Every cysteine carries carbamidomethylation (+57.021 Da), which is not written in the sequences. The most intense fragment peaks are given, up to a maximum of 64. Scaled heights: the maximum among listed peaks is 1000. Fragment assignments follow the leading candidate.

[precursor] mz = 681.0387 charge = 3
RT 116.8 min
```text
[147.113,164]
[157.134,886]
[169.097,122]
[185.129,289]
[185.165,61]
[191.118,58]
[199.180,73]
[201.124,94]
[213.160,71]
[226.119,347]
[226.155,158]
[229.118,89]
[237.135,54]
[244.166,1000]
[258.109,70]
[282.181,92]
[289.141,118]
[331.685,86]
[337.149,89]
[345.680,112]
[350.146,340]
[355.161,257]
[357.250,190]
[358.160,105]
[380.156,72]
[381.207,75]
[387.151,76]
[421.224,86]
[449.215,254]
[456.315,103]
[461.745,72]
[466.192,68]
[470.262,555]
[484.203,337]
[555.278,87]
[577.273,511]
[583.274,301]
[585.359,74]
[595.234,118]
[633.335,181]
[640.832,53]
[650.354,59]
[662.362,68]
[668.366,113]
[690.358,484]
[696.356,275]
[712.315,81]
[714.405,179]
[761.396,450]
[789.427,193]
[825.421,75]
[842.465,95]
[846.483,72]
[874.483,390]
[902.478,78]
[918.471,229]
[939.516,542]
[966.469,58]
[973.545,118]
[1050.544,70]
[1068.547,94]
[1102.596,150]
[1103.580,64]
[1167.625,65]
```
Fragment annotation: y1 at 147.113 | y2 at 244.166 | y3 at 357.250 | y4 at 456.315 | y5 at 585.359 | y6 at 714.405 | y7 at 842.465 | y8 at 939.516 | y8++ at 470.262 | y9 at 1068.547 | y10 at 1167.625 | b2 at 185.129 | b3 at 282.181 | b6 at 633.335 | b7 at 761.396 | b8 at 874.483 | b9 at 973.545 | b10 at 1102.596 | y2-H2O at 226.155 | y8-NH3++ at 461.745 | y9-H2O at 1050.544 | a2 at 157.134 | a8 at 846.483 | IV-CO internal at 185.165 | VE-CO internal at 201.124 | IV internal at 213.160 | PQ internal at 226.119 | VE internal at 229.118 | HV internal at 237.135 | QE internal at 258.109 | EPQ-H2O internal at 337.149 | PDH internal at 350.146 | EPQ internal at 355.161 | EEV internal at 358.160 | QEE internal at 387.151 | PDHV internal at 449.215 | EPQE internal at 484.203 | PDHVQ internal at 577.273 | PQEEV internal at 583.274 | PDHVQI internal at 690.358 | PQEEVL internal at 696.356
Call: ALPDHVQIVEPQEEVLPK, probability 0.99
Chemical formula: C92H149N23O29; Monoisotopic mass: 2040.0892 Da; Mass error: +2.5 ppm; Intensity explained: 82%; Backbone bonds with an ion: 14 of 17; Organism: Caenorhabditis elegans; Measured neutral mass: 2040.094 Da; Cleavage: one end was not made by the enzyme

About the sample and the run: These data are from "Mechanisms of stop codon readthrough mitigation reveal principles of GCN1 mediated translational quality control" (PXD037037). The study covers Caenorhabditis elegans and Homo sapiens. The proteins had been digested by trypsin. The spectra come from Q Exactive HF, and fragmentation was by HCD.